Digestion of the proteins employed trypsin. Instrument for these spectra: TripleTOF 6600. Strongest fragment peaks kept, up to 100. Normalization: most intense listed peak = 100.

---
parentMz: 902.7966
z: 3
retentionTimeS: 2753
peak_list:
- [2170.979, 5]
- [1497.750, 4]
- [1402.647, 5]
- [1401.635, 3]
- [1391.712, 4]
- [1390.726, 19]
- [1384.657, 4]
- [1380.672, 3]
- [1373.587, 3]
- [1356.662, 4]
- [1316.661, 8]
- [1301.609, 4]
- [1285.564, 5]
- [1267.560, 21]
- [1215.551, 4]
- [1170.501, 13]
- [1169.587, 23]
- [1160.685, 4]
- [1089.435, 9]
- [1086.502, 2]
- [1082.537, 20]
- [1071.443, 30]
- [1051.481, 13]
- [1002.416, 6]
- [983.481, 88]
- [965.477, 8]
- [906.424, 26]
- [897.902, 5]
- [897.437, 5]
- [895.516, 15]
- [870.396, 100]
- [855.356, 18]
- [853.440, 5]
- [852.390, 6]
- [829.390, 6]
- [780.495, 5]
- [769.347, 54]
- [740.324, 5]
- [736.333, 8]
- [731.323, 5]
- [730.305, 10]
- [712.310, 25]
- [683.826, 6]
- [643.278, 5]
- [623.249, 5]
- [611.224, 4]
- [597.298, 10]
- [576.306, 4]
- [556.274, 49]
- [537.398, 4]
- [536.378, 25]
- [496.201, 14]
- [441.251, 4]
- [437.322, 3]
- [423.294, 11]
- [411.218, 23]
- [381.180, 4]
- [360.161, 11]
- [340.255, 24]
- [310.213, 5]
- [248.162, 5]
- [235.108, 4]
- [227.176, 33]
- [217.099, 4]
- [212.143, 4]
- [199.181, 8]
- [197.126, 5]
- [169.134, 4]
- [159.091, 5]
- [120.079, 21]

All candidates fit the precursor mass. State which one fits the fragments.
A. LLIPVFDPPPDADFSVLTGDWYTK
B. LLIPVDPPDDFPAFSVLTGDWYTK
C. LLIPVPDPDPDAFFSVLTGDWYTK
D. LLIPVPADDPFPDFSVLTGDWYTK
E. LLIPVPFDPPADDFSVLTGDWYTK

The answer is E, LLIPVPFDPPADDFSVLTGDWYTK. Matches among the b and y ions: 16 for A, 14 for B, 14 for C, 14 for D and 18 for E.

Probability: 99%
Assigned peaks: 248.16 y2; 411.22 y3; 597.30 y4; 769.35 y6; 870.40 y7; 983.48 y8; 1082.54 y9; 1169.59 y10; 1316.66 y11; 906.42 y16^2; 2170.98 y19; 227.18 b2; 340.26 b3; 536.38 b5; 780.50 b7; 895.52 b8; 1160.69 b11; 1390.73 b13; 852.39 y7-H2O; 965.48 y8-H2O; 897.44 y16-H2O^2; 897.90 y16-NH3^2; 199.18 a2; 169.13 internal PV-CO; 197.13 internal PV; 235.11 internal FS; 310.21 internal IPV; 423.29 internal LIPV; 441.25 internal PVPF; 496.20 internal PPADD; 556.27 internal PVPFD; 120.08 imm(F); 159.09 imm(W)